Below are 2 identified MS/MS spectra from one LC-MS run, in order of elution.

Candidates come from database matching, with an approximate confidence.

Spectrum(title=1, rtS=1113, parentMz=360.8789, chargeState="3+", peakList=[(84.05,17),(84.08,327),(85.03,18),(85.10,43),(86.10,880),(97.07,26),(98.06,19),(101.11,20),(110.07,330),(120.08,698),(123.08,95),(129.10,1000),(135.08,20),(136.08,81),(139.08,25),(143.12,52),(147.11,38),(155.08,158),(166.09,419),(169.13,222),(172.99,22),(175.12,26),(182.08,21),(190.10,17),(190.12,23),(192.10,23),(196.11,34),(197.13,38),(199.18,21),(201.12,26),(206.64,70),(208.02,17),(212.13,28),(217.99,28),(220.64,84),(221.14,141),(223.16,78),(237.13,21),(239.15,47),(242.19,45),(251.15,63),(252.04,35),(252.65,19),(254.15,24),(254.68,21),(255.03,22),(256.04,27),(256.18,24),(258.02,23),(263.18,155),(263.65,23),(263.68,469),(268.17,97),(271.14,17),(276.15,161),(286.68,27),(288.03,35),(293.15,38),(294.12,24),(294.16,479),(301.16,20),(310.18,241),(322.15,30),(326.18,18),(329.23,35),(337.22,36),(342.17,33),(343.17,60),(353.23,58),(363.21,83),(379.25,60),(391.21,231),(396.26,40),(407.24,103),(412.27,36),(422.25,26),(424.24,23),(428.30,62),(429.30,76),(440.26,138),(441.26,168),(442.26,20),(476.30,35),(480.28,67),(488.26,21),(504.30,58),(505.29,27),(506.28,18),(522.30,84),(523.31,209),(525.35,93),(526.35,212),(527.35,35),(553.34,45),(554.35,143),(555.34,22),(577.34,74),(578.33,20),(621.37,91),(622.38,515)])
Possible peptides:
#1 GVHIPPGIKY, very likely
Peak annotations: 182.08 [y1 +Y], 310.18 [y2 +K], 212.13 [y3^2 +I], 480.28 [y4 +G], 577.34 [y5 +P], 294.16 [b3 +GVH], 407.24 [b4 +I], 504.30 [b5 +P], 252.65 [b5^2], 293.15 [y2-NH3], 276.15 [b3-H2O], 441.26 [b9-H2O^2], 129.10 [a2], 379.25 [a4], 476.30 [a5], 268.17 [internal PGI], 396.26 [internal PGIK], 84.08 [Imm-K-NH3], 86.10 [Imm-L/I], 101.11 [Imm-K], 110.07 [Imm-H], 136.08 [Imm-Y]

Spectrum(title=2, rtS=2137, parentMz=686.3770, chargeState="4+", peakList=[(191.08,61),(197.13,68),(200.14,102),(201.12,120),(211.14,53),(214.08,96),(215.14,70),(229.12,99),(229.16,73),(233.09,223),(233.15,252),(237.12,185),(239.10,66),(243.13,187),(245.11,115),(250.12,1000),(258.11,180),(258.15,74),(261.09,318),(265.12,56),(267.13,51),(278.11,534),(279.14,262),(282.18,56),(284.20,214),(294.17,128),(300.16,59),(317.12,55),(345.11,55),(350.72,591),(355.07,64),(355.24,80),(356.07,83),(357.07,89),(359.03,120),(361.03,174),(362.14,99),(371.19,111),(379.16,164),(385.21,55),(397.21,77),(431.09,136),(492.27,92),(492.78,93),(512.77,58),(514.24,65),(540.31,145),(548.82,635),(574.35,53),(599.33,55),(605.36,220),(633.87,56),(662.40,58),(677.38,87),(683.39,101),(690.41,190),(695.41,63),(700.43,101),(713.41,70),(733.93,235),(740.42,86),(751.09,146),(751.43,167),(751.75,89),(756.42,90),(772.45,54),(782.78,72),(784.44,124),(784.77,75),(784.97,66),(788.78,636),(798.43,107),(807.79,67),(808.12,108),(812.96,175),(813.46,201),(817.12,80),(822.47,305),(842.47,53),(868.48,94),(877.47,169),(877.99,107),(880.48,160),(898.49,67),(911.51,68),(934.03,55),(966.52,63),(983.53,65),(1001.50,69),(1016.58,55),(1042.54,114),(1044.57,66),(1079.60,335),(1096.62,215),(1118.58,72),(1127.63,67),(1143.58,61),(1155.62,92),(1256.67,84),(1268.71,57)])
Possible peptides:
#1 NYTPMRLLEGTSGIIPAIDQAGRRL, near certain
Peak annotations: 700.43 [y6], 350.72 [y6^2], 1096.62 [y10], 548.82 [y10^2], 605.36 [y11^2 +I], 690.41 [y13^2 +GI], 733.93 [y14^2 +S], 784.44 [y15^2 +T], 812.96 [y16^2 +G], 934.03 [y18^2 +LE], 756.42 [y21^3 +MRL], 788.78 [y22^3 +P], 822.47 [y23^3 +T], 278.11 [b2 +NY], 379.16 [b3 +T], 683.39 [y6-NH3], 798.43 [y7-NH3], 911.51 [y8-NH3], 1079.60 [y10-NH3], 540.31 [y10-NH3^2], 868.48 [y17-H2O^2], 261.09 [b2-NH3], 362.14 [b3-NH3], 250.12 [a2], 201.12 [internal ID-CO], 211.14 [internal IP], 215.14 [internal LE-CO], 229.12 [internal ID], 237.12 [internal YT-CO], 243.13 [internal LE], 258.15 [internal SGI], 265.12 [internal YT], 282.18 [internal IPA], 284.20 [internal GII], 300.16 [internal LEG], 397.21 [internal PAID], 740.42 [internal PMRLLE], 813.46 [y16^2 13C]

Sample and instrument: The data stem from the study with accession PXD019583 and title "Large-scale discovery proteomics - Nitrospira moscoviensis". Sampled organism(s): Nitrospira moscoviensis. Digestion: chymotrypsin. Instrument = Q Exactive.